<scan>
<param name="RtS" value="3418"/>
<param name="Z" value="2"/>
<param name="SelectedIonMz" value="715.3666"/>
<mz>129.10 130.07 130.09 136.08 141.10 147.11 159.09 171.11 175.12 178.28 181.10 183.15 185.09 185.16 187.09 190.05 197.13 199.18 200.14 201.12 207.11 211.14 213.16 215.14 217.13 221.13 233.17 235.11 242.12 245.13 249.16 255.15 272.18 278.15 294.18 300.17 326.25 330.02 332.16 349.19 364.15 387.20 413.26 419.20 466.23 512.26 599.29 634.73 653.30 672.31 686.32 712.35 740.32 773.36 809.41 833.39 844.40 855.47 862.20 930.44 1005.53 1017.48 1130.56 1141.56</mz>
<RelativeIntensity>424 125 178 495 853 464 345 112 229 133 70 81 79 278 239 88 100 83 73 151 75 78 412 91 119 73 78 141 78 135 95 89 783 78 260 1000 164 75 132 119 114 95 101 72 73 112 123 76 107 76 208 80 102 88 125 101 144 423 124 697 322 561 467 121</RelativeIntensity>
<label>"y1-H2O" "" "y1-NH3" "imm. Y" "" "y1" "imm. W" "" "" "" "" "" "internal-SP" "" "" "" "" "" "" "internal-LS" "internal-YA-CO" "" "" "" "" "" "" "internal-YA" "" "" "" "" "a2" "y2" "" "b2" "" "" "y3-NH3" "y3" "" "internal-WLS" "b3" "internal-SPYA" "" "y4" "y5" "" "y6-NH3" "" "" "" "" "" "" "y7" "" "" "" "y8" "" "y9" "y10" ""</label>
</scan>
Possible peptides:
#1 IWLSPYASYAMK (99%)
Modified residues: none
Calculated mass: 1428.7112 Da
Precursor error: +5.2 ppm
Share of listed intensity explained: 52%
Backbone bonds with an ion: 9 of 11
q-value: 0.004
Observed mass: 1428.719 Da
Specificity: one end was not made by the enzyme
Residues the ladder does not order: I1-W2, Y6-A7

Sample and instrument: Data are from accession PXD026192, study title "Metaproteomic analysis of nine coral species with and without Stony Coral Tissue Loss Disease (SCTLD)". The sample: organism: Pseudodiploria strigosa; material: coral nubbin (tissue with skeleton). Cleavage enzyme: trypsin. Source instrument: Orbitrap Fusion Lumos.